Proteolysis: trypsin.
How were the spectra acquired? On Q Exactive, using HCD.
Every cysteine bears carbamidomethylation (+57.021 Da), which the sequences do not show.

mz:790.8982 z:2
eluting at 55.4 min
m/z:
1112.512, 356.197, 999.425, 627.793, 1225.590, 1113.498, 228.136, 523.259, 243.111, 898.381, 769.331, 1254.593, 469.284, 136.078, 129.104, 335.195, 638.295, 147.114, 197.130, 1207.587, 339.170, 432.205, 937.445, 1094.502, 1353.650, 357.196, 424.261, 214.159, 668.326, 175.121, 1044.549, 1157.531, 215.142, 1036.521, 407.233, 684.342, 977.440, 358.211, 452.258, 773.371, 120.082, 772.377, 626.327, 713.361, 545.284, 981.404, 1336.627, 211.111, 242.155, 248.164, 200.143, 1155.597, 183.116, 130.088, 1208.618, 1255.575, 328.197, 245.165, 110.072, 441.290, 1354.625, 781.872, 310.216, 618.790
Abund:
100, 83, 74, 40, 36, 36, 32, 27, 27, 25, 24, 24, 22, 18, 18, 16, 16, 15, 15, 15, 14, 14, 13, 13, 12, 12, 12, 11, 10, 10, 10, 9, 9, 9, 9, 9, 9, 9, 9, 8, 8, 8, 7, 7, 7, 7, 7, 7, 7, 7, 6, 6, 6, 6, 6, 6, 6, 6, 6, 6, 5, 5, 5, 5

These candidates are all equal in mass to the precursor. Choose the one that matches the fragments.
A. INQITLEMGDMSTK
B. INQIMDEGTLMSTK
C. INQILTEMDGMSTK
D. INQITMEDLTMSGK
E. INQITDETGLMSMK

(C)
b and y ions with a match: 11 for A, 9 for B, 13 for C, 8 for D and 7 for E.

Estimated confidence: high
Marked peaks:
mz,ion
147.114,y1
248.164,y2
335.195,y3
523.259,y5
638.295,y6
769.331,y7
898.381,y8
999.425,y9
1112.512,y10
1225.590,y11
1353.650,y12
228.136,b2
356.197,b3
469.284,b4
129.104,y1-H2O
130.088,y1-NH3
981.404,y9-H2O
1094.502,y10-H2O
1207.587,y11-H2O
1336.627,y12-NH3
668.326,y12-H2O^2
211.111,b2-NH3
339.170,b3-NH3
452.258,b4-NH3
200.143,a2
328.197,a3
441.290,a4
197.130,internal LT-H2O
214.159,internal QI-CO
215.142,internal LT
242.155,internal QI
243.111,internal NQ